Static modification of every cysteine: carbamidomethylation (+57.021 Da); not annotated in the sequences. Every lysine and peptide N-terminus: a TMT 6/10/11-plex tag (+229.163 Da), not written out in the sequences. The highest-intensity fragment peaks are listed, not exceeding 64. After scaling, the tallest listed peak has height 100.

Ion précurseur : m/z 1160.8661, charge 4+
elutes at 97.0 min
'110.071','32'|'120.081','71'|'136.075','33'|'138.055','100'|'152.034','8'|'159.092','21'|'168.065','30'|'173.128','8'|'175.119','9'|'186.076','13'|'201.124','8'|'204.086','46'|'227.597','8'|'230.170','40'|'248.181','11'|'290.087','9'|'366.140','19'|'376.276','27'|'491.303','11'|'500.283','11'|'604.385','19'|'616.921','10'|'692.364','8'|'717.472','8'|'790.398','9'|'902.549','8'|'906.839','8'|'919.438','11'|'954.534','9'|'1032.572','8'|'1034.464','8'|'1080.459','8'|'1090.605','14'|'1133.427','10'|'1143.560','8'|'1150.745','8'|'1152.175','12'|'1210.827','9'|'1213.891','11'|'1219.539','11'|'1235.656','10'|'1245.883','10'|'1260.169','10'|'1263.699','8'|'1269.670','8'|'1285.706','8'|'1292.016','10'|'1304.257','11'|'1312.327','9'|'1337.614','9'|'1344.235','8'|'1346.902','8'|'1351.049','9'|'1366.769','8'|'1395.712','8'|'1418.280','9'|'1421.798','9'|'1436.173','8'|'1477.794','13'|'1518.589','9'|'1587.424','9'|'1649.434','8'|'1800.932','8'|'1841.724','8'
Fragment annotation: 376.276 -> y1; 616.921 -> y7^2; 1152.175 -> y17^2; 790.398 -> b5; 919.438 -> b6; 1034.464 -> b7; 1219.539 -> b9; 120.081 -> imm. F; 136.075 -> imm. Y; 230.170 -> intact tag
Candidate: MTEAQEDGQSTSELIGQFGVGFYSAFLVADKVIVTSK, weak

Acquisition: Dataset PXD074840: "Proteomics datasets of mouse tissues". Taxon: Mus musculus. Tissue-resolved proteome and N-glycoproteome atlas of adult male and female C57BL/6N mice across many tissues. Each tissue was analysed as a TMT 11-plex set of five males and five females plus a pooled reference. Sample conditions: strain: C57BL/6N; sex: male and female mixed in TMT set. Digestion: trypsin. Recorded with HCD fragmentation (instrument: Orbitrap Exploris 240).